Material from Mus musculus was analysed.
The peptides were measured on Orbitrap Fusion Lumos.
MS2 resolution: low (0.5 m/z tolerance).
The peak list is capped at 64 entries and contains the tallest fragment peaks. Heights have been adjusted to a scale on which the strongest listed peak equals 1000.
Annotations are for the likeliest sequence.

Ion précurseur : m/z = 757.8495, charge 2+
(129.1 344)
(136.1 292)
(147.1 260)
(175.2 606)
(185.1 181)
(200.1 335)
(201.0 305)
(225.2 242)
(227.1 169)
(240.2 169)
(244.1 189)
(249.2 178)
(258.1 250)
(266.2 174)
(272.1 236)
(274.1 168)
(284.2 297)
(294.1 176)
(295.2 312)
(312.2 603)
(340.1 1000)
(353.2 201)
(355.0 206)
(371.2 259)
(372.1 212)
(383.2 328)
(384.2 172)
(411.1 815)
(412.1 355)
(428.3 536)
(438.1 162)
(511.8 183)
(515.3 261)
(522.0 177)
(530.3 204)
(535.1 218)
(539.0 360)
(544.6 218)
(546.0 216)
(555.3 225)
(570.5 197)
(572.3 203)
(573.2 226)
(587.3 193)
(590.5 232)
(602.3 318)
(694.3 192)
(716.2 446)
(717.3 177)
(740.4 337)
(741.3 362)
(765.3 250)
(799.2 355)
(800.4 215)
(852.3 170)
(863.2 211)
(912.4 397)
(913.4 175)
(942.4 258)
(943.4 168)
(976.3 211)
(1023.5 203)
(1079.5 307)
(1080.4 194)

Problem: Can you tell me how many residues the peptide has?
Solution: 14 residues long.

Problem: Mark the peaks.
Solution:
- 147.1: y1
- 284.2: y2
- 371.2: y3
- 428.3: y4
- 515.3: y5
- 602.3: y6
- 716.2: y7
- 863.2: y8
- 976.3: y9
- 227.1: b2
- 340.1: b3
- 411.1: b4
- 539.0: b5
- 799.2: b7
- 129.1: y1-H2O
- 266.2: y2-H2O
- 353.2: y3-H2O
- 312.2: a3
- 383.2: a4
- 717.3: y7 M+1
- 800.4: b7 M+1

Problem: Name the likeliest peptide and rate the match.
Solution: (-nh3)-QDLAQLM(ox)NSSGSHK 99%

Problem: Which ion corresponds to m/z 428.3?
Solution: At m/z 428.3 the ion is y4, which denotes the last 4 residues (GSHK), charge 1+.